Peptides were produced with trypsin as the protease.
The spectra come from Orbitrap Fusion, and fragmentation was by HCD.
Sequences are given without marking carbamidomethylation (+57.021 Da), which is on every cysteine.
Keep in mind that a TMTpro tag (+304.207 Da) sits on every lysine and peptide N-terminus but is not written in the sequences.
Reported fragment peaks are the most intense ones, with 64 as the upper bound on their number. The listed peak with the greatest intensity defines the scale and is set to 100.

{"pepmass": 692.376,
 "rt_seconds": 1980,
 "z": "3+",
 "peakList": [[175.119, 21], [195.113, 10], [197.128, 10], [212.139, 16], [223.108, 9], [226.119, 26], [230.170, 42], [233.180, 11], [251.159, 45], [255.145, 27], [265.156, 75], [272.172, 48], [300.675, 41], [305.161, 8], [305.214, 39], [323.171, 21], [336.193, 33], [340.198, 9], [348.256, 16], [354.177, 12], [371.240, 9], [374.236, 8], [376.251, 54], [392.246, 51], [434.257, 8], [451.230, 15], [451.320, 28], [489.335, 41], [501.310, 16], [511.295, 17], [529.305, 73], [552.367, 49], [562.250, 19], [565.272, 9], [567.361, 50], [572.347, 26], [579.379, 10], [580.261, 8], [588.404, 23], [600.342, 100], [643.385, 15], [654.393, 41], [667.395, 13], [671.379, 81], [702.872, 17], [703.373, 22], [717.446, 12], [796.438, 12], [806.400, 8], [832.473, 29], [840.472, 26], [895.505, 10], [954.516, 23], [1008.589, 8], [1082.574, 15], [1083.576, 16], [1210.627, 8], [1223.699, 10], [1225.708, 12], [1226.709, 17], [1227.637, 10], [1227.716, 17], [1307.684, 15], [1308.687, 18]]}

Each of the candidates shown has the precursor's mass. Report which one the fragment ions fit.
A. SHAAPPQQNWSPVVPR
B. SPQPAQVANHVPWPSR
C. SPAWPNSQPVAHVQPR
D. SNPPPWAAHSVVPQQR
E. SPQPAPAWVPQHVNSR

Candidate A, SHAAPPQQNWSPVVPR. The b and y ion matches total 18 for A, 2 for B, 3 for C, 2 for D and 2 for E.

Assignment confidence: 0.99
Labelled peaks: 175.119 [y1]; 195.113 [internal PP]; 197.128 [internal PV]; 226.119 [internal PQ]; 255.145 [y2-NH3]; 265.156 [b2 2+]; 272.172 [y2]; 300.675 [b3 2+]; 305.214 [intact tag]; 323.171 [internal PPQ]; 336.193 [b4 2+]; 354.177 [internal PQQ]; 371.240 [y3]; 392.246 [b1]; 451.230 [internal PPQQ]; 501.310 [a2]; 511.295 [b2-H2O]; 529.305 [b2]; 565.272 [internal PPQQN]; 567.361 [y5]; 572.347 [a3]; 600.342 [b3]; 643.385 [a4]; 654.393 [y6]; 671.379 [b4]; 702.872 [y12 2+]; 703.373 [y12 2+ 13C]; 840.472 [y7]; 954.516 [y8]; 1082.574 [y9]; 1083.576 [y9 13C]; 1210.627 [y10]; 1307.684 [y11]; 1308.687 [y11 13C]